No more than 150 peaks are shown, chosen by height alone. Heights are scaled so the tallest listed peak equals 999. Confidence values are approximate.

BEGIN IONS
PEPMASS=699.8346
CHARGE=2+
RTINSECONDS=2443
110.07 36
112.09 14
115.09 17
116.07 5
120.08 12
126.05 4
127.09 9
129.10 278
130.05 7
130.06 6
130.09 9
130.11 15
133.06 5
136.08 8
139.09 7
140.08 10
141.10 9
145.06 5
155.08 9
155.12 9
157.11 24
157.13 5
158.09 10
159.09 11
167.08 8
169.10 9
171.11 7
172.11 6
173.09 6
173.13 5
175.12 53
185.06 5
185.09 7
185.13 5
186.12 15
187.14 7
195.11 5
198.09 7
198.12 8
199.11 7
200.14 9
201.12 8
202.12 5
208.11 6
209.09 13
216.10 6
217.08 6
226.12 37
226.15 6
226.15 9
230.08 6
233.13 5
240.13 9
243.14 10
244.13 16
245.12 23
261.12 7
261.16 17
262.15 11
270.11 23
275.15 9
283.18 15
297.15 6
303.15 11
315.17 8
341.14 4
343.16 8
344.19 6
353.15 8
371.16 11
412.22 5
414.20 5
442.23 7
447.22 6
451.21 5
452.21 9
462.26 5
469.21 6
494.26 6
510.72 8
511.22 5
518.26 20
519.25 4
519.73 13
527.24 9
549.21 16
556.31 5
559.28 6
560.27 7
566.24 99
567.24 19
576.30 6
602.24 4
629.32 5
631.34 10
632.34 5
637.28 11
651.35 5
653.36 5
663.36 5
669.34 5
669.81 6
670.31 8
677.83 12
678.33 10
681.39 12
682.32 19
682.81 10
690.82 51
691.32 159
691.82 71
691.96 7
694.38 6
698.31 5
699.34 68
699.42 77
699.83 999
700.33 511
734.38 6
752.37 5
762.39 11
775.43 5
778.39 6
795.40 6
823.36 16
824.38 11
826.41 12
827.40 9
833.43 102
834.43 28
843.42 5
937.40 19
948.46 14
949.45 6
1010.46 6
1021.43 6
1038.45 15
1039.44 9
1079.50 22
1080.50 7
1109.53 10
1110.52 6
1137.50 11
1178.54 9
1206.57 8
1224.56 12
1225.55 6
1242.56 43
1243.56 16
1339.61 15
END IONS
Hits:
* RYMDAWNTVSR (confidence 99%)
Intensity explained: 65% | Bond coverage: 10 of 10 | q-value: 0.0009 | Observed mass: 1397.655 Da | Residues the ladder does not order: none
Ions assigned:
y1: 175.12
y2: 262.15
y4: 462.26
y5: 576.30
y6: 762.39
y7: 833.43
y8: 948.46
y9: 1079.50
y10: 1242.56
b3: 451.21
b4: 566.24
b5: 637.28
b6: 823.36
b7: 937.40
b8: 1038.45
b8(2+): 519.73
b10: 1224.56
y1-18: 157.11
y1-17: 158.09
y2-17: 245.12
y3-17: 344.19
y5-17: 559.28
b2-17: 303.15
b4-17: 549.21
b8-17: 1021.43
b8-18(2+): 510.72
prec-18(2+): 690.82
prec-17(2+): 691.32
prec(2+): 699.83
internal TV-28: 173.13
internal NT-18: 198.09
internal TV: 201.12
internal NT: 216.10
internal NTV-18: 297.15
internal NTV: 315.17
immonium R-17: 112.09
immonium Y: 136.08
immonium W: 159.09
b8-18(2+) isotope: 511.22
b4 isotope: 567.24
prec-17(2+) isotope: 691.82
prec(2+) isotope: 700.33
y7 isotope: 834.43
y9 isotope: 1080.50
y10 isotope: 1243.56

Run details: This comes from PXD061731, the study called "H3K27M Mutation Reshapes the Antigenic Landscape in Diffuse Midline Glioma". Taxon: Homo sapiens. Cell pellets lysed in CHAPS buffer; HLA-I complexes immunoprecipitated with W6/32 on magnetic protein A beads; acid elution, C18 cleanup, stepwise acetonitrile fractions pooled into three pools; nanoLC C18 90-min gradient, Orbitrap Exploris 480 DDA, HCD. Sample conditions: strain: BT245; material: cells; genotype: H3K27M mutant (parental); health: diffuse midline glioma, H3K27-altered; treatment: untreated; medium: tumour stem medium; extract: HLA class I immunoprecipitation (W6/32). Protease digestion: not performed. The fragmentation method was HCD, and the measurements were made on Orbitrap Exploris 480.